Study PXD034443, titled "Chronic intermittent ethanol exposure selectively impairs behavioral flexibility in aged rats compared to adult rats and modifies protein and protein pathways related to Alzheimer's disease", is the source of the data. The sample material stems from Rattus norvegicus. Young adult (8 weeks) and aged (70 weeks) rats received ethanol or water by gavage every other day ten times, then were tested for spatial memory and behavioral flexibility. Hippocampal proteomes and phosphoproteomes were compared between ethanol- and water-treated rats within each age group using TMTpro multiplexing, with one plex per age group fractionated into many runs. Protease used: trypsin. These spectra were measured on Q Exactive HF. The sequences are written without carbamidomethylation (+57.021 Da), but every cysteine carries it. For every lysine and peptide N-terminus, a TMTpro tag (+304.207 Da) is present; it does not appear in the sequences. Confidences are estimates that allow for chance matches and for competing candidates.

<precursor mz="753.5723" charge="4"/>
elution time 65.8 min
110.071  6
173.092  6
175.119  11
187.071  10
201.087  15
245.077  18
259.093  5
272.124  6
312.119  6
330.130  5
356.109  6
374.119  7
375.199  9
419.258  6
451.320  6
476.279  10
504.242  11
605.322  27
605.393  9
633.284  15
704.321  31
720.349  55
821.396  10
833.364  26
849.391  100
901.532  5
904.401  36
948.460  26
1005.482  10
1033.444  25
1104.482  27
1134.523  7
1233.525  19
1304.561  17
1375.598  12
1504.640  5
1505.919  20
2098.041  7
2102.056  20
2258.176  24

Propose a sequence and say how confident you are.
{"GGGEDEVGEEDEEAAEAEAEAEEAER": 0.99}

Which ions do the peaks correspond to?
173.09: EA-CO internal
175.12: y1
187.07: GE internal
201.09: EA internal
245.08: ED internal
259.09: EE internal
272.12: EAA internal
312.12: EEA-H2O internal
330.13: EEA internal
356.11: EDE-H2O internal
374.12: EDE internal
375.20: y3
419.26: b2
476.28: b3
504.24: y4
605.32: b4
633.28: y5
704.32: y6
720.35: b5
821.40: a6
833.36: y7
849.39: b6
904.40: y8
948.46: b7
1005.48: b8
1033.44: y9
1104.48: y10
1134.52: b9
1233.53: y11
1304.56: y12
1375.60: y13
1504.64: y14

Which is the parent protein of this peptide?
Neurosecretory protein VGF (Vgf, P20156), residues 375 to 400.

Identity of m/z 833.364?
Peak m/z 833.364 -> y7: the last 7 residues (EAEEAER), charge 1+.